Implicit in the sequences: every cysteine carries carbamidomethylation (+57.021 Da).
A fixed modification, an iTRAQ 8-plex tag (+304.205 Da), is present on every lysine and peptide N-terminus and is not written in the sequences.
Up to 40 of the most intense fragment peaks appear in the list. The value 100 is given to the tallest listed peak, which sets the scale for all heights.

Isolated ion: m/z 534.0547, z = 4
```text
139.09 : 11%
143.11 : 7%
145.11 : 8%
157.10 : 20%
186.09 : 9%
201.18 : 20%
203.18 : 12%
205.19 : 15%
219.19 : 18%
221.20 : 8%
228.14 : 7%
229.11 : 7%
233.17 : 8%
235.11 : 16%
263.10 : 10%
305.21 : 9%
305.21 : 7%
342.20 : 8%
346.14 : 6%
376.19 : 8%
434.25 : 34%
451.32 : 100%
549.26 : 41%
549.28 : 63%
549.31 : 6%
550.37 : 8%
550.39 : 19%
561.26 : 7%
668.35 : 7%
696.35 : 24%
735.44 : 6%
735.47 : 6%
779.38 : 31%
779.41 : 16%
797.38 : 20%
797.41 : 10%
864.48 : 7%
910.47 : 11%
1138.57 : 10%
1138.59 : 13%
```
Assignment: EDFTLLDFINAVK - firm
Chemical formula: C85[13C]14H157N21[15N]2O28 | Bonds covered: 9 of 12 | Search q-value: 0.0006 | From protein: Ubiquitin-activating enzyme E1 C-terminal domain-containing protein (UBA6, A0ABI7XLC8) | Protein positions: 964-976 | Organism: Felis catus | Precursor neutral mass: 2132.190 Da | Stretches of unproven order: L6-D7, F8-I9, N10-A11
What each peak is: [(228.14, "internal IN"), (235.11, "internal DF-28"), (263.10, "internal DF"), (305.21, "intact tag"), (342.20, "internal LLD"), (376.19, "internal LDF"), (434.25, "b1"), (451.32, "y1"), (549.28, "b2"), (550.39, "y2"), (668.35, "a3"), (696.35, "b3"), (735.47, "y4"), (779.38, "b4-18"), (797.41, "b4"), (910.47, "b5"), (1138.59, "b7")]

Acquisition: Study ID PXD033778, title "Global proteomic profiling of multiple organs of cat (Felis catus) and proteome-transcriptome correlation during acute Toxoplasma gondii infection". Species of origin: Felis catus. Sample details: time: 7 days post-infection. Proteolysis was carried out with trypsin. Source instrument: TripleTOF 5600.